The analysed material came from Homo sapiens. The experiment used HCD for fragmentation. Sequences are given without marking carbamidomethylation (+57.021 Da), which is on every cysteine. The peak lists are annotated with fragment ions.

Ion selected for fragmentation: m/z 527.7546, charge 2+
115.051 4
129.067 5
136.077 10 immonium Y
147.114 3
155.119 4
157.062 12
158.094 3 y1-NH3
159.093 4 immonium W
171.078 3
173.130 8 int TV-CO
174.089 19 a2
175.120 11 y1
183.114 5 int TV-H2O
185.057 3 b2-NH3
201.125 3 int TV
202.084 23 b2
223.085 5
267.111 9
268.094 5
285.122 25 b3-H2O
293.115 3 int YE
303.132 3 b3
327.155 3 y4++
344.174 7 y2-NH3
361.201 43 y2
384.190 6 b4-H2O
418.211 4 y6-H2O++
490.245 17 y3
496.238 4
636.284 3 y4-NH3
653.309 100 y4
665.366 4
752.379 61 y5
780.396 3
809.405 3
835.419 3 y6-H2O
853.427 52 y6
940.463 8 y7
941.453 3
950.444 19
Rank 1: NSTVYEWR [99%]
Molecular formula: C47H67N13O15 | Backbone bonds with an ion: 7 of 7 | Protein match: CDK5 regulatory subunit-associated protein 3 (CDK5RAP3, Q96JB5) | Protein positions: 235-242 | Organism: Homo sapiens | Residues the ladder does not order: none